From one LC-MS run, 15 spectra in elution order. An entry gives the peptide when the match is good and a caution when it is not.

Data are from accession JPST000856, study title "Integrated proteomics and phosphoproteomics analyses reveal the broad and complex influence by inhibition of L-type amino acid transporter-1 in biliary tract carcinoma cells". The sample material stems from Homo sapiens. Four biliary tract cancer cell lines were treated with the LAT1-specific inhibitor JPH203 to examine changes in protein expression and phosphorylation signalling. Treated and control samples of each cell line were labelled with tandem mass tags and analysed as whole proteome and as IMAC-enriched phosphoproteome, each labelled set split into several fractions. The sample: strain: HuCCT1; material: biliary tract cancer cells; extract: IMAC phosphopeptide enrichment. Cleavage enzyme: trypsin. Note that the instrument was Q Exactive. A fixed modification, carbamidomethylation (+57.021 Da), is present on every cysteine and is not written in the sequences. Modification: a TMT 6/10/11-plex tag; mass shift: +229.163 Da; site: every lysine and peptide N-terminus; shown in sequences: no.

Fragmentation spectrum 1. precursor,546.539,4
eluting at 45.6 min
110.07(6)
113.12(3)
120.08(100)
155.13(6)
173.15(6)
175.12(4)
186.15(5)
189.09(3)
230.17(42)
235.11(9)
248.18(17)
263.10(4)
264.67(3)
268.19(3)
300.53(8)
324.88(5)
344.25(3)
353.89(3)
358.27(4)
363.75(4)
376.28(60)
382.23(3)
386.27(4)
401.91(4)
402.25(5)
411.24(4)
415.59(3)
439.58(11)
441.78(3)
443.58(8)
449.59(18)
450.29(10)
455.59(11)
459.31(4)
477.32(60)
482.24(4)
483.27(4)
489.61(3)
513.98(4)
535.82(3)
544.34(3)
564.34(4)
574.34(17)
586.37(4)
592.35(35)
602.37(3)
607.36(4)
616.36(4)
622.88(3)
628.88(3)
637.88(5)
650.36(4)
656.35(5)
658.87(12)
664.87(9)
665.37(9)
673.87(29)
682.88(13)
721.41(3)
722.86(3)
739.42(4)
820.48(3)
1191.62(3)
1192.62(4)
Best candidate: RKSS(+79.97)TSGSDFDTK [55%]; else RKS(+79.97)STSGSDFDTK [35%]
Too few site-determining ions to place the modification firmly.
Species: Homo sapiens
Annotation (first sequence): 120.08 -> immonium F; 477.32 -> y2; 376.28 -> y1; 230.17 -> cleaved tag; 592.35 -> y3; 673.87 -> b9-H3PO4++; 574.34 -> y3-H2O; 450.29 -> b4-H3PO4++; 235.11 -> internal-DF-CO; 482.24 -> b9+++; 386.27 -> b1; 363.75 -> b2-NH3++; 616.36 -> b8-H3PO4++; 263.10 -> internal-DF; 739.42 -> y4; 459.31 -> y2-H2O; 189.09 -> internal-TS; 544.34 -> b6-H3PO4++; 722.86 -> b9++; 721.41 -> y4-H2O

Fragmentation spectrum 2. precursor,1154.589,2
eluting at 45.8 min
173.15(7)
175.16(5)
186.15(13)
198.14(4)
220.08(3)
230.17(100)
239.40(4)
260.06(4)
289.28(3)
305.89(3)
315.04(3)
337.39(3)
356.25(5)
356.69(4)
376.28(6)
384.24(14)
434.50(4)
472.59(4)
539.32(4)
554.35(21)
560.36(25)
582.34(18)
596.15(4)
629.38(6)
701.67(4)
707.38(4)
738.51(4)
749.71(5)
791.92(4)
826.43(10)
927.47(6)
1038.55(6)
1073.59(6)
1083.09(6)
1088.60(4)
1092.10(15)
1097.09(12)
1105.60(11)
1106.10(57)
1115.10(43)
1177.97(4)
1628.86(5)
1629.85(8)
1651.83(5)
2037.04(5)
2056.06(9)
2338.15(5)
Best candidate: PGPTPSGTNVGSSGRS(+79.97)PSK [80%]
Annotation: 230.17 -> cleaved tag; 560.36 -> y3; 554.35 -> a4; 582.34 -> b4; 384.24 -> b2; 1105.60 -> p-H3PO4++; 1629.85 -> y15-H3PO4 13C; 1073.59 -> y9-H3PO4; 629.38 -> y4-H3PO4; 1038.55 -> b9; 376.28 -> y1; 1628.86 -> y15-H3PO4; 356.25 -> a2

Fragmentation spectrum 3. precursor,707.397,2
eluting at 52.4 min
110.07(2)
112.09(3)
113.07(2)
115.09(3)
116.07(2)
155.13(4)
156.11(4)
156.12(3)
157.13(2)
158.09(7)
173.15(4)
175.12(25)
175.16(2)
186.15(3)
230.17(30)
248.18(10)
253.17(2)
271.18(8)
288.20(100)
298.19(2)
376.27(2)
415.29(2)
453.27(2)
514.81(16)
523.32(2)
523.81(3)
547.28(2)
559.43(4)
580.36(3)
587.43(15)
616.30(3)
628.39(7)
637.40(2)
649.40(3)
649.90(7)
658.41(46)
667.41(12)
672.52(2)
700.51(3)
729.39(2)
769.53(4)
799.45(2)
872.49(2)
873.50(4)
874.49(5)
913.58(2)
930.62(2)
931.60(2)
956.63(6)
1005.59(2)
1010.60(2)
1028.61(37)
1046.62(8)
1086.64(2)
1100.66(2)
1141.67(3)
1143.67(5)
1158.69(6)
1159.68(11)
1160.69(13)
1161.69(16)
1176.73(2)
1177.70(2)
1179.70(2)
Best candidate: KLS(+79.97)SGDLR [98%]
Mods: phosphorylation on S3 | Matched intensity: 63% | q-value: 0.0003 | Species: Homo sapiens
Annotation: 288.20 -> y2; 658.41 -> p-H3PO4++; 1028.61 -> b6-H3PO4; 230.17 -> cleaved tag; 175.12 -> y1; 514.81 -> b6-H3PO4++; 587.43 -> b1; 271.18 -> y2-NH3; 158.09 -> y1-NH3; 559.43 -> a1; 769.53 -> b3-H3PO4; 700.51 -> b2; 112.09 -> immonium R-NH3; 616.30 -> y6-H3PO4; 547.28 -> y5; 729.39 -> y7-H3PO4; 913.58 -> b5-H3PO4; 672.52 -> a2

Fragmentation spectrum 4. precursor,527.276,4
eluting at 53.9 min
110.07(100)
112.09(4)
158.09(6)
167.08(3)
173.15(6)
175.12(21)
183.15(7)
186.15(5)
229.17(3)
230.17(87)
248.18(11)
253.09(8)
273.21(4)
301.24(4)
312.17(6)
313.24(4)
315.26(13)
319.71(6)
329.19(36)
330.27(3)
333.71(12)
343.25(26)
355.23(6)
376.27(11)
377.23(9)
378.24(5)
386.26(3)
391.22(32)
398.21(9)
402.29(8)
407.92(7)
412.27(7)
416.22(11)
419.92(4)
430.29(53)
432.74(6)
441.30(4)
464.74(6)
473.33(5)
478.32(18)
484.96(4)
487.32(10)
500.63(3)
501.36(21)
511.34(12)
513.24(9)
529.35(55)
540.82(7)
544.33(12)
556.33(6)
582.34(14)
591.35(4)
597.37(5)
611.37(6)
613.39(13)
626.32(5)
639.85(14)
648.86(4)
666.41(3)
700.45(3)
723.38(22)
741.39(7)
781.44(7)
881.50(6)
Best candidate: LSVHDM(+15.99)KPLDS(+79.97)PGR [99%]
Mods: oxidation on M6 and phosphorylation on S11 | Matched intensity: 69% | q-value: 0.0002 | Species: Homo sapiens
Annotation: 110.07 -> immonium H; 230.17 -> cleaved tag; 529.35 -> b3; 430.29 -> b2; 329.19 -> y3; 391.22 -> b5++; 343.25 -> b1; 723.38 -> y7-H3PO4; 501.36 -> a3; 175.12 -> y1; 315.26 -> a1; 333.71 -> b4++; 511.34 -> b3-H2O; 513.24 -> y5-H3PO4; 398.21 -> y4-H3PO4; 253.09 -> internal-HD; 402.29 -> a2; 412.27 -> b2-H2O; 540.82 -> y8-H3PO4++; 781.44 -> b5; 158.09 -> y1-NH3; 312.17 -> y3-NH3; 464.74 -> b6++; 626.32 -> y6-H3PO4; 112.09 -> immonium R-NH3; 666.41 -> b4

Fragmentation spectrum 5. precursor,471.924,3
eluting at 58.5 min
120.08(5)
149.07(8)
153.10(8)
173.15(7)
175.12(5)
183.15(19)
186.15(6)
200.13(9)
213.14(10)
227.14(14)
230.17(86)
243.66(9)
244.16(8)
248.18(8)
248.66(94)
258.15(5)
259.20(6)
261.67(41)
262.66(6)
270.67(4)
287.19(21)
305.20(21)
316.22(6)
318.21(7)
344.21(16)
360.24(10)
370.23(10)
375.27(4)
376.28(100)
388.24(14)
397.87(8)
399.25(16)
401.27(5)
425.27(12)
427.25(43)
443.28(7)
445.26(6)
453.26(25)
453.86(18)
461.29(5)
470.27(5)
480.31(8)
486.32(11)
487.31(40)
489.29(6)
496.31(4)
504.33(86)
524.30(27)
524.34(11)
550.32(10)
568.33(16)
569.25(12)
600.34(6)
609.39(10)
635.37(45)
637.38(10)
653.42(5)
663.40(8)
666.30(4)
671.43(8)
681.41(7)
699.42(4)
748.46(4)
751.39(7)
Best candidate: GTT(+79.97)PLMQK [98%]
Mods: phosphorylation on T3 | Matched intensity: 45% | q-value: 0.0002 | Species: Homo sapiens
Annotation: 376.28 -> y1; 230.17 -> cleaved tag; 504.33 -> y2; 635.37 -> y3; 487.31 -> y2-NH3; 287.19 -> b1; 568.33 -> b4-H3PO4; 388.24 -> b2; 569.25 -> b3; 486.32 -> y2-H2O; 360.24 -> a2; 370.23 -> b2-H2O; 244.16 -> y2-NH3++; 681.41 -> b5-H3PO4; 259.20 -> a1; 666.30 -> b4; 748.46 -> y4

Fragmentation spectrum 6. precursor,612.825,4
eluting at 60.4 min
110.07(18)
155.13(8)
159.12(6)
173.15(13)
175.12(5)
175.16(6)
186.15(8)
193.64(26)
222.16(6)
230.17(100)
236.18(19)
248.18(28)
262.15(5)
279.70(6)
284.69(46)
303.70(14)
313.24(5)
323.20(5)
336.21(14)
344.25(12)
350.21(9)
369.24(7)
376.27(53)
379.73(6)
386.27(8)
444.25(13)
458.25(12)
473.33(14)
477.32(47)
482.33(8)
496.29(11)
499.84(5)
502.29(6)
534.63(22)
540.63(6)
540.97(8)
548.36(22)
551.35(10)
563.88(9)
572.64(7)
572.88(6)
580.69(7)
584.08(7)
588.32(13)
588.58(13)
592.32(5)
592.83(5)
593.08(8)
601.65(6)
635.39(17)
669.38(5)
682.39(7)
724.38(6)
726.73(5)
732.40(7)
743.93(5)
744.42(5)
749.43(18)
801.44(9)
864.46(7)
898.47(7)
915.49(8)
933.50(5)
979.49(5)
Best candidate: RLS(+79.97)MSEVKDDNSATK [99%]
Mods: phosphorylation on S3 | Matched intensity: 53% | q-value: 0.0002 | Species: Homo sapiens
Annotation: 230.17 -> cleaved tag; 376.27 -> y1; 477.32 -> y2; 284.69 -> b3-H3PO4++; 193.64 -> b1++; 548.36 -> y3; 749.43 -> y5; 635.39 -> y4; 588.58 -> p-H3PO4++++ 13C; 588.32 -> p-H3PO4++++; 458.25 -> b6-H3PO4++; 801.44 -> b10-H3PO4++; 350.21 -> b4-H3PO4++; 915.49 -> b6-H3PO4; 482.33 -> b2-NH3; 386.27 -> b1; 864.46 -> y6; 744.42 -> b9-H3PO4++ 13C; 979.49 -> y7; 743.93 -> b9-H3PO4++

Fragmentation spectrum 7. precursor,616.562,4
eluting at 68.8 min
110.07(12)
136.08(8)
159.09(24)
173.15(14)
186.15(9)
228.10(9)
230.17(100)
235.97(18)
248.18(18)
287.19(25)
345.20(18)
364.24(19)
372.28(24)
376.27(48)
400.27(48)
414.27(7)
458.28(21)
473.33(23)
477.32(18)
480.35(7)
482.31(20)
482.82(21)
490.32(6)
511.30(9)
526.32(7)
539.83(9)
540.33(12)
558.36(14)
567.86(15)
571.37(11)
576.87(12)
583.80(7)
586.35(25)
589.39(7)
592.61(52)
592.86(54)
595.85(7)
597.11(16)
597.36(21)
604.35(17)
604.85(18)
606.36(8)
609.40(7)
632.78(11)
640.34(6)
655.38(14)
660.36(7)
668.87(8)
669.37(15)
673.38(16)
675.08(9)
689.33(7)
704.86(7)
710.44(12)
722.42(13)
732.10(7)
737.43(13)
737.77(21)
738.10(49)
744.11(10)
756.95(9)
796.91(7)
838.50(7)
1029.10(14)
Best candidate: GLWSTDS(+79.97)AEEDKETK [70%]; else GLWST(+79.97)DSAEEDKETK [20%]; else GLWS(+79.97)TDSAEEDKETK [5%]
Too few site-determining ions to place the modification firmly.
Species: Homo sapiens
Annotation (first sequence): 230.17 -> cleaved tag; 400.27 -> b2; 376.27 -> y1; 586.35 -> b3; 287.19 -> b1; 159.09 -> immonium W; 372.28 -> a2; 482.82 -> y4++ 13C; 482.31 -> y4++; 604.85 -> y6++ 13C; 477.32 -> y2; 604.35 -> y6++; 673.38 -> b4; 655.38 -> b4-H2O; 558.36 -> a3; 539.83 -> y5++; 606.36 -> y3; 668.87 -> y7++

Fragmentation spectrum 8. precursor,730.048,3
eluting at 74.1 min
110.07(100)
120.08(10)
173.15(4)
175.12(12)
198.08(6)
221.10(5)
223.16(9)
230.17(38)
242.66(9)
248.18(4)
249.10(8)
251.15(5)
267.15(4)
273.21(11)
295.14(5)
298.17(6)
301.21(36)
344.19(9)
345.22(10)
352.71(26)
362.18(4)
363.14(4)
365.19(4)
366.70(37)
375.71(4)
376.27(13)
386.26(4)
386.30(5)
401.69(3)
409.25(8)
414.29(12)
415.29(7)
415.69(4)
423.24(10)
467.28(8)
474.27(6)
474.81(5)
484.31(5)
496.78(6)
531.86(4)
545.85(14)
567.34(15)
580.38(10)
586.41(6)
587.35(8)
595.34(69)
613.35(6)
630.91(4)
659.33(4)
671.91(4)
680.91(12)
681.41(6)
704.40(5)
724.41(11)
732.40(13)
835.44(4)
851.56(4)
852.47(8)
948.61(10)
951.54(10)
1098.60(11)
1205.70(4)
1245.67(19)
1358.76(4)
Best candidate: APS(+79.97)QHIFFVQHIEAVR [99%]
Mods: phosphorylation on S3 | Matched intensity: 65% | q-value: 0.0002 | Species: Homo sapiens
Annotation: 110.07 -> immonium H; 595.34 -> b4-H3PO4; 230.17 -> cleaved tag; 366.70 -> b5-H3PO4++; 301.21 -> b1; 1245.67 -> y10; 732.40 -> b5-H3PO4; 175.12 -> y1; 1098.60 -> y9; 724.41 -> y6; 273.21 -> a1; 423.24 -> b6-H3PO4++; 120.08 -> immonium F; 345.22 -> y3; 951.54 -> y8; 223.16 -> internal-HI-CO; 587.35 -> y5; 467.28 -> b3-H3PO4; 852.47 -> y7; 474.27 -> y4; 496.78 -> b7-H3PO4++; 295.14 -> internal-FF; 251.15 -> internal-HI; 1358.76 -> y11; 267.15 -> internal-FF-CO; 835.44 -> y7-NH3; 365.19 -> internal-VQH; 415.69 -> b5++

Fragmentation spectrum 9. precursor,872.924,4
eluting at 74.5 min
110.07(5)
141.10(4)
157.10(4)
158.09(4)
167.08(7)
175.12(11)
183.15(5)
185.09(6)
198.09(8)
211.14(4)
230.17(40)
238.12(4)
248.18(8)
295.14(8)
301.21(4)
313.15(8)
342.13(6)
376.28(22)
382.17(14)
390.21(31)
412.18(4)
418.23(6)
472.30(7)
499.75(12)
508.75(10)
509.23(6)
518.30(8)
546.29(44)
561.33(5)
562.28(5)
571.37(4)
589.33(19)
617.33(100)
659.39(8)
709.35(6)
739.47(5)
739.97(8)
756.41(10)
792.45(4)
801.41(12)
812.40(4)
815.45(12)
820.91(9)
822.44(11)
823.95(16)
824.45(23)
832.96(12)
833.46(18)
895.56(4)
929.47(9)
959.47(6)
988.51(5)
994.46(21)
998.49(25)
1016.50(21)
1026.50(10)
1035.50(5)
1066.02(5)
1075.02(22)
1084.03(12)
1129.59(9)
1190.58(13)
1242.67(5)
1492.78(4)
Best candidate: MGQAPSQSLLPPAQDQPRS(+79.97)PVPSAFSDQSR [90%]
Mods: phosphorylation on S19 | Matched intensity: 62% | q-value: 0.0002 | Species: Homo sapiens
Annotation: 617.33 -> b4; 546.29 -> b3; 230.17 -> cleaved tag; 390.21 -> y3; 998.49 -> b8-H2O; 1075.02 -> y20-H3PO4++; 994.46 -> y9; 1016.50 -> b8; 589.33 -> a4; 1190.58 -> y11; 801.41 -> b6; 175.12 -> y1; 1026.50 -> y19-H3PO4++; 929.47 -> b7; 1129.59 -> b9; 820.91 -> y15-H3PO4++; 295.14 -> internal-PSQ-H2O; 313.15 -> internal-PSQ; 518.30 -> a3; 167.08 -> internal-PS-H2O; 418.23 -> b2; 509.23 -> internal-PPAQD; 185.09 -> internal-PS; 988.51 -> a8; 183.15 -> internal-LP-CO; 1242.67 -> b10; 211.14 -> internal-LP; 412.18 -> internal-PAQD; 157.10 -> internal-PS-CO; 158.09 -> y1-NH3

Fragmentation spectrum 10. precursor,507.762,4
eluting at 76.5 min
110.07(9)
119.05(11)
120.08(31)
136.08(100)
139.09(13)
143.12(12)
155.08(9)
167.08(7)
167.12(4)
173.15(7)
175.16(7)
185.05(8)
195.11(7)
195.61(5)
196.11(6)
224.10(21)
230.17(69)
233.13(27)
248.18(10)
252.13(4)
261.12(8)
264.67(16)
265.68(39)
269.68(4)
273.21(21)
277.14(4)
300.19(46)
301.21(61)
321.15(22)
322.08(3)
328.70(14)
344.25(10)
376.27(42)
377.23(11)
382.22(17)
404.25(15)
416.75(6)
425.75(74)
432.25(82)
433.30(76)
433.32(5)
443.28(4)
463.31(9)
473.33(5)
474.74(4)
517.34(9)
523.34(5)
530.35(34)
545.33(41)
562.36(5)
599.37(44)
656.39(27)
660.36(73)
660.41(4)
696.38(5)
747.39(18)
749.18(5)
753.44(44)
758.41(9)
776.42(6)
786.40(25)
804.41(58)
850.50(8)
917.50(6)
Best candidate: AMLDSGIYPPGS(+79.97)PGK [99%]
Mods: phosphorylation on S12 | Matched intensity: 80% | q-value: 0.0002 | Species: Homo sapiens
Annotation: 136.08 -> immonium Y; 432.25 -> b2; 433.30 -> y2; 425.75 -> y7-H3PO4++; 660.36 -> b4; 230.17 -> cleaved tag; 301.21 -> b1; 804.41 -> b6; 300.19 -> y4-H3PO4++; 599.37 -> y4-H3PO4; 753.44 -> y6-H3PO4; 376.27 -> y1; 545.33 -> b3; 265.68 -> y3++; 530.35 -> y3; 656.39 -> y5-H3PO4; 233.13 -> internal-YP-CO; 786.40 -> b6-H2O; 273.21 -> a1; 747.39 -> b5; 404.25 -> a2; 328.70 -> y5-H3PO4++; 377.23 -> y6-H3PO4++; 517.34 -> a3; 155.08 -> internal-PG; 261.12 -> internal-YP; 850.50 -> y7-H3PO4; 195.11 -> internal-PP; 917.50 -> b7; 776.42 -> a6; 474.74 -> y7++; 252.13 -> internal-PPG; 167.12 -> internal-PP-CO; 322.08 -> internal-PGS(+79.97)

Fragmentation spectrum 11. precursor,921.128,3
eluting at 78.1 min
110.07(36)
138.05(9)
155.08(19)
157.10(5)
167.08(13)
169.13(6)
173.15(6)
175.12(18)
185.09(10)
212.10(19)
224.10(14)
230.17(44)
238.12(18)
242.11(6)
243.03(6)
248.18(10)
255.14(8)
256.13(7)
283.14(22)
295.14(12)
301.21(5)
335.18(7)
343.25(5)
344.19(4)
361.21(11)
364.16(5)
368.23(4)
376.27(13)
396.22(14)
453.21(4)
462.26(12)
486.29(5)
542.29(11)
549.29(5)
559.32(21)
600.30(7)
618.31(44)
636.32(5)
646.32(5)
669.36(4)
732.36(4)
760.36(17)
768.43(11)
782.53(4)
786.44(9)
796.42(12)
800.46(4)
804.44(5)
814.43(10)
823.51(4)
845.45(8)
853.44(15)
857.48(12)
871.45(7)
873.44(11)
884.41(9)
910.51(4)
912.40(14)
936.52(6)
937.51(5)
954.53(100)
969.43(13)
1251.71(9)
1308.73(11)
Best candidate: MTSS(+79.97)PVGPGTASAGPSLPGGALPTSVR [95%]
Mods: phosphorylation on S4 | Matched intensity: 66% | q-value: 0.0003 | Species: Homo sapiens
Annotation: 954.53 -> y10; 230.17 -> cleaved tag; 618.31 -> b4-H3PO4; 283.14 -> internal-PGGA; 559.32 -> y5; 155.08 -> internal-GP; 212.10 -> internal-GPG; 238.12 -> internal-PGT-H2O; 175.12 -> y1; 224.10 -> internal-GPS-H2O; 912.40 -> b6; 396.22 -> internal-PGGAL; 167.08 -> internal-PS-H2O; 969.43 -> b7; 462.26 -> b2; 857.48 -> y9; 1308.73 -> y14; 361.21 -> b1; 542.29 -> y5-NH3; 814.43 -> b6-H3PO4; 185.09 -> internal-PS; 884.41 -> a6; 1251.71 -> y13; 256.13 -> internal-PGT; 871.45 -> b7-H3PO4; 242.11 -> internal-GPS; 936.52 -> y10-H2O; 549.29 -> b3; 157.10 -> internal-VG; 937.51 -> y10-NH3; 800.46 -> y8; 344.19 -> y3-NH3

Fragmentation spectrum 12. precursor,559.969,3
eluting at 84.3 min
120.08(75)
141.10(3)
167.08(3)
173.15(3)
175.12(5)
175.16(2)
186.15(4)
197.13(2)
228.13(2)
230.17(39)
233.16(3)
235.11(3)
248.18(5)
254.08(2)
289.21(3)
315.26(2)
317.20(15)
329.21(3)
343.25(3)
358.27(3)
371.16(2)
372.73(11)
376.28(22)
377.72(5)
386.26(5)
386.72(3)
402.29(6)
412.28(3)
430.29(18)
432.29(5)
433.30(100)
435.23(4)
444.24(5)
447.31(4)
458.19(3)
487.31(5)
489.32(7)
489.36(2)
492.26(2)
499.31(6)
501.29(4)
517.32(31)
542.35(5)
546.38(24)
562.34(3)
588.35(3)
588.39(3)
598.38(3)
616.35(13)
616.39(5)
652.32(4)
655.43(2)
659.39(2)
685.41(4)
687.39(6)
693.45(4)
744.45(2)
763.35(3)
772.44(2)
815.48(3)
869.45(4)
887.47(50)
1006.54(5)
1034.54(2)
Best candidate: SLSVS(+79.97)SDFLGK [65%]; else SLSVSS(+79.97)DFLGK [35%]
Too few site-determining ions to place the modification firmly.
Species: Homo sapiens
Annotation (first sequence): 433.30 -> y2; 120.08 -> immonium F; 887.47 -> b7-H3PO4; 230.17 -> cleaved tag; 517.32 -> b3; 546.38 -> y3; 376.28 -> y1; 430.29 -> b2; 317.20 -> b1; 489.32 -> a3; 402.29 -> a2; 499.31 -> b3-H2O; 616.39 -> b4; 693.45 -> y4; 685.41 -> b5-H3PO4; 588.39 -> a4; 358.27 -> y1-H2O; 412.28 -> b2-H2O; 289.21 -> a1; 598.38 -> b4-H2O; 1034.54 -> b8-H3PO4; 772.44 -> b6-H3PO4

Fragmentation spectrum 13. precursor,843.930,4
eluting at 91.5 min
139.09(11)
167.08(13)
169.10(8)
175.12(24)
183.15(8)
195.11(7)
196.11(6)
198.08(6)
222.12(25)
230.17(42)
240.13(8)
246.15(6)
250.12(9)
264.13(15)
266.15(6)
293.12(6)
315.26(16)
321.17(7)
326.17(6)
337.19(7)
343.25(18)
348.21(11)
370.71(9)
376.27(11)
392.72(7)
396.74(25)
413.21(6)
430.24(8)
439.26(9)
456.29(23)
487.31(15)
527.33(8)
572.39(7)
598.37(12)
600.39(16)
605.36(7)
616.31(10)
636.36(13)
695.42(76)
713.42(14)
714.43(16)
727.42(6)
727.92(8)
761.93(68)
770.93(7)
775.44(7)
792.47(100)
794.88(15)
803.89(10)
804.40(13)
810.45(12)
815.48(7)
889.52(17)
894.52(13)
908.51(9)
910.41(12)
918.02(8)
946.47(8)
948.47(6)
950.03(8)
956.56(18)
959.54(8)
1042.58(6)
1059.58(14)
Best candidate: LSGINEIPRPFS(+79.97)PPVTSNTS(+79.97)PPPAAPLAR [85%]; else LSGINEIPRPFS(+79.97)PPVTSNT(+79.97)SPPPAAPLAR [10%]
Too few site-determining ions to place the modification firmly.
Mods: phosphorylation on S12 and phosphorylation on S20 | Matched intensity: 65% | Species: Homo sapiens
Annotation (first sequence): 792.47 -> y8; 695.42 -> y7; 761.93 -> b12-H3PO4++; 230.17 -> cleaved tag; 396.74 -> y8++; 175.12 -> y1; 456.29 -> y4; 343.25 -> b1; 956.56 -> b7; 889.52 -> y9; 600.39 -> b4; 714.43 -> b5; 315.26 -> a1; 487.31 -> b3; 598.37 -> y6; 810.45 -> b13-H3PO4++; 348.21 -> y7++; 439.26 -> y4-NH3; 908.51 -> b15-H3PO4++; 240.13 -> internal-PAA; 169.10 -> internal-PA; 527.33 -> y5; 727.92 -> b11++ 13C; 337.19 -> internal-PPAA; 775.44 -> y8-NH3; 605.36 -> b9++; 572.39 -> a4; 195.11 -> internal-PP; 246.15 -> y2; 727.42 -> b11++; 266.15 -> internal-PPA

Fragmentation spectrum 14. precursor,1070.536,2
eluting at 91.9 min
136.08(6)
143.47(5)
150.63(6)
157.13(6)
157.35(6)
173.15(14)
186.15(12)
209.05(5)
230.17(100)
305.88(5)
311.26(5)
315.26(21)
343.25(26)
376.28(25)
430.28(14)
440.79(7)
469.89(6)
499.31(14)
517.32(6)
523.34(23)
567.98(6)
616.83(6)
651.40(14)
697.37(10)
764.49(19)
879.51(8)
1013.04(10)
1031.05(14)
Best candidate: LSST(+79.97)DDGYIDLQFK [55%]; else LSSTDDGY(+79.97)IDLQFK [35%]; else LSS(+79.97)TDDGYIDLQFK [10%]
Too few site-determining ions to place the modification firmly.
Species: Homo sapiens
Annotation (first sequence): 230.17 -> cleaved tag; 343.25 -> b1; 376.28 -> y1; 523.34 -> y2; 315.26 -> a1; 764.49 -> y4; 499.31 -> b3-H2O; 651.40 -> y3; 430.28 -> b2; 879.51 -> y5; 136.08 -> immonium Y; 517.32 -> b3

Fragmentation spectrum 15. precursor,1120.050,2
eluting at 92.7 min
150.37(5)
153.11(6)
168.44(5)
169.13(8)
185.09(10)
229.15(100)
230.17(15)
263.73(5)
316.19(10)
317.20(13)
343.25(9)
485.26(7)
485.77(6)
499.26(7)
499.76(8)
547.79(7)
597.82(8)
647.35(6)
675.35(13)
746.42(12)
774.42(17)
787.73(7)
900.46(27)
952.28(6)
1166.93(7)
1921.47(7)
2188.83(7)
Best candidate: SPSSSVGS(+79.97)PPVLYMQPSPL [90%]
Mods: phosphorylation on S8 | Matched intensity: 66% | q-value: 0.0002 | Species: Homo sapiens
Annotation: 229.15 -> y2; 900.46 -> b8-H3PO4; 774.42 -> b6; 230.17 -> cleaved tag; 675.35 -> b5; 317.20 -> b1; 746.42 -> a6; 316.19 -> y3; 185.09 -> internal-PS; 647.35 -> a5